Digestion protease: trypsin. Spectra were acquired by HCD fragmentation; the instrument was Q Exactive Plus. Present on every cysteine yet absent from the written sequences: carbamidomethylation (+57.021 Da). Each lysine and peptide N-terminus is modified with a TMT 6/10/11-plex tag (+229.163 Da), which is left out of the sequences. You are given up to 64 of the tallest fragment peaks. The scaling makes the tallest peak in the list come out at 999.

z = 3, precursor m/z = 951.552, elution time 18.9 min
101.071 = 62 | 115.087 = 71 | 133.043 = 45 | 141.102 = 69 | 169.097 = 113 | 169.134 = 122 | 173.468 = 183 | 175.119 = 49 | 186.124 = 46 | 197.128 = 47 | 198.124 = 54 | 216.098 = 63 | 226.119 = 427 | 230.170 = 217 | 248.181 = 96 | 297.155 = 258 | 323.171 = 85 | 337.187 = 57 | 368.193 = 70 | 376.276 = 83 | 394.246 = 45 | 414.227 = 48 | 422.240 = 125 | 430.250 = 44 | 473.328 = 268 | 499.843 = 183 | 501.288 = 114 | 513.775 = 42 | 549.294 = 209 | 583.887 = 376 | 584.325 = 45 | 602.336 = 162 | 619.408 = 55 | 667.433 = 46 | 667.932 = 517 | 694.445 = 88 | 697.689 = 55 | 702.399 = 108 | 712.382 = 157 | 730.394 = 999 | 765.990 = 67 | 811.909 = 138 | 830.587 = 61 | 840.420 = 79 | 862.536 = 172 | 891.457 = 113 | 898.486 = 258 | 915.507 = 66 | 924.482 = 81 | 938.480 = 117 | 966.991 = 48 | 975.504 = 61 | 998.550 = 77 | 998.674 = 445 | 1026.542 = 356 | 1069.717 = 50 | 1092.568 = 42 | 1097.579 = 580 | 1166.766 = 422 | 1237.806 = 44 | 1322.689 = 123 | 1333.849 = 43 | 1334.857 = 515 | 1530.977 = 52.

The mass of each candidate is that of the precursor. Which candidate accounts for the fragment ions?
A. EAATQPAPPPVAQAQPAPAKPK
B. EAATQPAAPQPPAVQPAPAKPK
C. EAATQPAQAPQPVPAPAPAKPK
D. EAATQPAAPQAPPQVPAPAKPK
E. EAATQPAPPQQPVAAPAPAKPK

EAATQPAQAPQPVPAPAPAKPK (C).

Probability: 90%
Fragment annotation: immonium Q (101.071); internal PA-CO (141.102); internal PA (169.097); internal PV-CO (169.134); internal PV (197.128); internal QP-CO (198.124); internal QP (226.119); cleaved tag (230.170); internal QPA (297.155); internal PQP (323.171); internal PAPA (337.187); internal PAQA (368.193); y1 (376.276); internal PQPV (422.240); b2 (430.250); y2 (473.328); y5²⁺ (499.843); b3 (501.288); y7²⁺ (583.887); b4-H2O (584.325); b4 (602.336); y8²⁺ (619.408); y9²⁺ (667.932); internal PAPAK (694.445); a5 (702.399); b5-H2O (712.382); b5 (730.394); y11²⁺ (765.990); y3 (830.587); b7 (898.486); a8 (998.550); y5 (998.674); b8 (1026.542); y6 (1069.717); b9 (1097.579); y7 (1166.766); y8 (1237.806); b11 (1322.689); y9 (1334.857); y11 (1530.977)